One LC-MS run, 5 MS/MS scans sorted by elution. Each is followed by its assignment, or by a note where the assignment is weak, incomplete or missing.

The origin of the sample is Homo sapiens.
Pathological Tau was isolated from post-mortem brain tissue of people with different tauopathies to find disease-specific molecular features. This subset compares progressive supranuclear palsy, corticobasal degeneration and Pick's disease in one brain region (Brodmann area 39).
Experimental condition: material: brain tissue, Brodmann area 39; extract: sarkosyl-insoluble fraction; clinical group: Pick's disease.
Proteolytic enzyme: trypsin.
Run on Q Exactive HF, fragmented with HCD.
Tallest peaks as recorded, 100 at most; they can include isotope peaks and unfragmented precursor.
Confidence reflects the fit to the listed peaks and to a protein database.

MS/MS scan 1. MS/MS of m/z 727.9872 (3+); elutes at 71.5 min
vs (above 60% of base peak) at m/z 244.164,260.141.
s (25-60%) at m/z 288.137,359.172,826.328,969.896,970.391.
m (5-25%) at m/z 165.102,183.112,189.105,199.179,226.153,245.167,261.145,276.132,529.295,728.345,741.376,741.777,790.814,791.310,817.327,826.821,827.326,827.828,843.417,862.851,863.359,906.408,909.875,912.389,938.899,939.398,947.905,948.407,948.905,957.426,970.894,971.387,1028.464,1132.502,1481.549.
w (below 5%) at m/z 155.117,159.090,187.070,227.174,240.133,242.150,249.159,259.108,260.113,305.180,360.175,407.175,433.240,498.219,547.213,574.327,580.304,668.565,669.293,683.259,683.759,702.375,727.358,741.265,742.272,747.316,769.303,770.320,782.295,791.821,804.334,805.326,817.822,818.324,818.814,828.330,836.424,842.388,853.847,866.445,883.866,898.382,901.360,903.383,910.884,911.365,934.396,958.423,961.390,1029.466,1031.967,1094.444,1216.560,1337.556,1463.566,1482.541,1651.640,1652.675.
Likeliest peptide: C[+71.0371]IAVGESDGSIWNPDGIDPK + a calcium ion in place of two protons (+37.947 Da) (site open) (35%); or other (65%)
Measured neutral mass: 2180.940 Da
Matched peaks: 244.16 is y2 | 260.14 is a2 | 359.17 is b3 | 288.14 is b2 | 226.15 is y2-H2O | 947.91 is y18^2 | 245.17 is y2+i | 948.41 is y18^2+i | 261.15 is a2+i | 939.40 is y18-NH3^2 | 948.91 is y18^2+2i | 912.39 is y17^2 | 529.30 is y5 | 862.85 is y16^2 | 863.36 is y16^2+i | 741.38 is y7 | 938.90 is y18-H2O^2 | 498.22 is internal PDGID | 903.38 is y17-H2O^2 | 853.85 is y16-H2O^2 | 360.18 is b3+i | 159.09 is immonium W

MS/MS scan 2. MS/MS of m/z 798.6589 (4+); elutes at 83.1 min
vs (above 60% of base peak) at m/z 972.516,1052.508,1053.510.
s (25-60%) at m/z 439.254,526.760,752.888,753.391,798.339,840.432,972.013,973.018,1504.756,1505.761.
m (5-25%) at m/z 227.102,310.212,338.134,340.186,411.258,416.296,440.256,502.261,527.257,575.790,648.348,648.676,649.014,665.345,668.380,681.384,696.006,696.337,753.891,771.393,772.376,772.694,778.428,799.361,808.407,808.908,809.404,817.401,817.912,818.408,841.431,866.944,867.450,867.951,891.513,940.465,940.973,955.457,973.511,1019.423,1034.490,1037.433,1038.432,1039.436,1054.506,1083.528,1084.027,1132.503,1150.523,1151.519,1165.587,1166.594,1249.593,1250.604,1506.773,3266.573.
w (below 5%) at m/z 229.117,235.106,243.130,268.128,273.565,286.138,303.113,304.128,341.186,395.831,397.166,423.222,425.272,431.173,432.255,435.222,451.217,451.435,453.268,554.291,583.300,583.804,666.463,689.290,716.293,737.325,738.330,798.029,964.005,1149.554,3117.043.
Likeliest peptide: YASIC[+71.0371]QQN[+0.9840]GIVPIVEPEILPDGDHDLKR (95%)
Mods: propionamide on C5 and deamidation on N8; Theoretical neutral mass: 3190.5969 Da; Precursor mass error: +3.0 ppm; Measured neutral mass: 3190.606 Da; Stretches of unproven order: Y1-A2, S3-I4, C5-Q6, Q7-G9, P12-I13, P16-I18, G22-D23, H24-D25, L26-R28
Matched peaks: 1052.51 is y9 | 972.52 is y17^2+i | 1053.51 is y9+i | 752.89 is y13^2 | 753.39 is y13^2+i | 972.01 is y17^2 | 1504.76 is y13 | 973.02 is y17^2+2i | 439.25 is internal PIVE | 1505.76 is y13+i | 526.76 is y9^2 | 840.43 is y7 | 1150.52 is b10 | 867.45 is y15^2+i | 1037.43 is b9 | 648.68 is y17^3+i | 340.19 is internal PEI | 668.38 is y5 | 310.21 is internal IVP | 227.10 is internal EP | 648.35 is y17^3 | 1165.59 is y10 | 649.01 is y17^3+2i | 753.89 is y13^2+2i | 1151.52 is b10+i | 866.94 is y15^2 | 1506.77 is y13+2i | 1166.59 is y10+i | 841.43 is y7+i | 1054.51 is y9+2i | 955.46 is y8 | 1132.50 is b10-H2O | 1038.43 is b9+i | 817.40 is y14^2 | 502.26 is y13^3 | 1034.49 is y9-H2O | 440.26 is internal PIVE+i | 808.41 is y14-H2O^2 | 665.35 is internal PIVEPE | 416.30 is y3 | 808.91 is y14-H2O^2+i | 1039.44 is b9+2i | 1249.59 is b11 | 1250.60 is b11+i | 867.95 is y15^2+2i | 1019.42 is b9-H2O | 809.40 is y14-H2O^2+2i | 235.11 is b2 | 304.13 is b3-H2O | 737.33 is b6 | 303.11 is internal C[+71.0371]Q | 453.27 is internal PEIL | 341.19 is internal PEI+i | 286.14 is internal N[+0.9840]GI | 738.33 is b6+i | 583.80 is y10^2+i | 583.30 is y10^2 | 229.12 is internal VE | 435.22 is b4 | 431.17 is internal C[+71.0371]QQ

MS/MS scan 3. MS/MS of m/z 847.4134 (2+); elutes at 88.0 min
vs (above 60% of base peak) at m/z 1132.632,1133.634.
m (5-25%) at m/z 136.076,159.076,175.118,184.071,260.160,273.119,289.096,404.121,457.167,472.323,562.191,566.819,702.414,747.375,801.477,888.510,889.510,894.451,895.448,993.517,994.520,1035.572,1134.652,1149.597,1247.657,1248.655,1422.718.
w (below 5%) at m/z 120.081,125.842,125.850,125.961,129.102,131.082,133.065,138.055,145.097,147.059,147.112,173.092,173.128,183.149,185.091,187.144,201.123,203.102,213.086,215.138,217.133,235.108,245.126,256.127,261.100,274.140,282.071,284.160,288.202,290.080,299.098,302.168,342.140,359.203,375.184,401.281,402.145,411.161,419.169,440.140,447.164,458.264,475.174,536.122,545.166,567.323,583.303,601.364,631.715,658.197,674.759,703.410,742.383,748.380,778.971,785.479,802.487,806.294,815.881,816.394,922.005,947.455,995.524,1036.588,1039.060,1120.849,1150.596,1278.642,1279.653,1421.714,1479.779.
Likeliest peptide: SANC[+71.0371]DPFSVTEALIR (99%)
Mods: propionamide on C4; Theoretical neutral mass: 1692.8141 Da; Precursor mass error: -1.1 ppm; Measured neutral mass: 1692.812 Da; Stretches of unproven order: S1-A2
Matched peaks: 1132.63 is y10 | 1133.63 is y10+i | 1247.66 is y11 | 888.51 is y8 | 702.41 is y6 | 1248.66 is y11+i | 404.12 is internal NC[+71.0371]D | 175.12 is y1 | 801.48 is y7 | 889.51 is y8+i | 159.08 is b2 | 472.32 is y4 | 273.12 is b3 | 289.10 is internal NC[+71.0371] | 1422.72 is y12+i | 1035.57 is y9 | 566.82 is y10^2 | 562.19 is b5 | 131.08 is a2 | 1421.71 is y12 | 447.16 is b4 | 601.36 is y5 | 120.08 is immonium F | 419.17 is a4 | 245.13 is a3 | 288.20 is y2 | 401.28 is y3 | 290.08 is internal C[+71.0371]D | 545.17 is b5-NH3 | 802.49 is y7+i | 261.10 is internal NC[+71.0371]-CO | 201.12 is internal VT | 567.32 is y10^2+i | 213.09 is internal DP | 173.13 is internal VT-CO | 235.11 is internal FS | 185.09 is internal DP-CO

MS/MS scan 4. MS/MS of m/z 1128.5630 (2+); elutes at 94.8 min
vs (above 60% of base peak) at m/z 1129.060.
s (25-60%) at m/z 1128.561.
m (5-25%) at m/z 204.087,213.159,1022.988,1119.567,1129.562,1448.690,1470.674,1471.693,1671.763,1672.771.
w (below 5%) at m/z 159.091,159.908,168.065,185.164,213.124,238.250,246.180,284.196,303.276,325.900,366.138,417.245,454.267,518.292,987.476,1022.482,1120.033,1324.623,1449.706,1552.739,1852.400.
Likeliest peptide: IVASTLSNPELFEEWTGNVK plus a sodium ion in place of a proton (+21.982 Da), site not determined (40%); or other (60%)
Measured neutral mass: 2255.111 Da
Matched peaks: 1129.06 is p^2+i | 1128.56 is p^2 | 1129.56 is p^2+2i | 1119.57 is p-H2O^2 | 1671.76 is y14 | 1672.77 is y14+i | 213.16 is b2 | 1470.67 is y12 | 1552.74 is b14 | 1120.03 is p-NH3^2 | 518.29 is y5 | 185.16 is a2 | 1022.48 is y18^2 | 417.25 is y4 | 284.20 is b3 | 454.27 is b5-H2O | 246.18 is y2 | 159.09 is immonium W

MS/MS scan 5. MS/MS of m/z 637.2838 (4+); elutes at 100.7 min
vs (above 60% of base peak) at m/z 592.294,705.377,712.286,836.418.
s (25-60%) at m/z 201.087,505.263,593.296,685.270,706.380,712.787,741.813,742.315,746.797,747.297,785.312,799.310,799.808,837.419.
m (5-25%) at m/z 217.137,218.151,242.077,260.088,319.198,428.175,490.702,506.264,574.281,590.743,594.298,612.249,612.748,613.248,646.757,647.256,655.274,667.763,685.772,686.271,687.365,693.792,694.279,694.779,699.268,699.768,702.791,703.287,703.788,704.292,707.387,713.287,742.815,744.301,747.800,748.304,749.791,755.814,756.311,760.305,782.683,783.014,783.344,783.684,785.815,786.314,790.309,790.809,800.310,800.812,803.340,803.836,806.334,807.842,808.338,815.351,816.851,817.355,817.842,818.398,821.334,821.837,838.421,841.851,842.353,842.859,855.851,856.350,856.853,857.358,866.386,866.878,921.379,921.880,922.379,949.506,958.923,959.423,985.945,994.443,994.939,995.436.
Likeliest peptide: AEGSDVANAVLDGADC[+71.0371]IMLSGETAK with a potassium ion in place of a proton (+37.956 Da) (unlocalised) (90%)
Measured neutral mass: 2545.106 Da
Matched peaks: 592.29 is y6 | 705.38 is y7 | 836.42 is y8 | 201.09 is b2 | 706.38 is y7+i | 837.42 is y8+i | 593.30 is y6+i | 505.26 is y5 | 319.20 is y3 | 816.85 is y15^2 | 994.44 is y19^2 | 838.42 is y8+2i | 959.42 is y18^2+i | 994.94 is y19^2+i | 260.09 is internal GSD | 817.36 is y15^2+i | 808.34 is y15-NH3^2 | 242.08 is internal GSD-H2O | 958.92 is y18^2 | 949.51 is y9 | 506.26 is y5+i | 218.15 is y2 | 707.39 is y7+2i | 995.44 is y19^2+2i | 818.40 is y8-H2O | 807.84 is y15-H2O^2 | 760.31 is y14^2 | 815.35 is b9 | 687.37 is y7-H2O | 985.95 is y19-NH3^2 | 574.28 is y6-H2O | 866.39 is y16^2 | 594.30 is y6+2i